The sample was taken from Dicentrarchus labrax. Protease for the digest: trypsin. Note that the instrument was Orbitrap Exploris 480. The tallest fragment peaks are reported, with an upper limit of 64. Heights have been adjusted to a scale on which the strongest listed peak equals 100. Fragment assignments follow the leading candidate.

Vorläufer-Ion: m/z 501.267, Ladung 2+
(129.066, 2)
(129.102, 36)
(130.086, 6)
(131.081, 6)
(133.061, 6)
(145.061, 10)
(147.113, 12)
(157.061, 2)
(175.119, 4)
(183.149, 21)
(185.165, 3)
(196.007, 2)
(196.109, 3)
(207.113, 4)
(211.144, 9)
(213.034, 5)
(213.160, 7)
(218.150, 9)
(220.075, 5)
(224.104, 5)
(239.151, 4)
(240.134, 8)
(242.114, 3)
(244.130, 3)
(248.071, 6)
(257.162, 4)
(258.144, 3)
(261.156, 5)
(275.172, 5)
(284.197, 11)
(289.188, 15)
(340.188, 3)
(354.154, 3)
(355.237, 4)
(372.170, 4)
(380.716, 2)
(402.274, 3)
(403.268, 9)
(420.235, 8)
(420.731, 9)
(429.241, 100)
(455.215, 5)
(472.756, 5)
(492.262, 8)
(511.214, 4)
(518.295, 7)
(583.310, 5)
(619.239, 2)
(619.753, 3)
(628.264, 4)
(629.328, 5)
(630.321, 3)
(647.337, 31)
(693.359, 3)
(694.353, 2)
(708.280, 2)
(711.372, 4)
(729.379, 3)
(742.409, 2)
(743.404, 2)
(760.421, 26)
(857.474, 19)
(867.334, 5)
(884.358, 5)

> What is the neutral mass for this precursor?
1000.519 Da. Working: subtract the proton mass 1.00728 from the m/z, then multiply by 2.

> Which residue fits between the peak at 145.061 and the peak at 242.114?
The separation is 97.053, consistent with proline (P) at residue mass 97.053.

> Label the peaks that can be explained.
129.102,y1-H2O
130.086,y1-NH3
145.061,b2
147.113,y1
183.149,PL-CO internal
211.144,PL internal
224.104,b3-H2O
242.114,b3
244.130,DK internal
257.162,y2-H2O
258.144,y2-NH3
275.172,y2
340.188,PLE internal
380.716,y6^2+
403.268,y3
420.235,y7-H2O^2+
420.731,y7-NH3^2+
429.241,y7^2+
455.215,PLED internal
472.756,y8^2+
492.262,parent-H2O^2+
518.295,y4
583.310,PLEDK internal
629.328,y5-H2O
647.337,y5
711.372,PLEDKQ internal
742.409,y6-H2O
760.421,y6
857.474,y7

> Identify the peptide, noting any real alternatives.
* GSPLEDKQK [0.99]

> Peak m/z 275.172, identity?
m/z 275.172 = y2; the last 2 residues (QK), charge 1+.

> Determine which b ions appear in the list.
b2 and b3.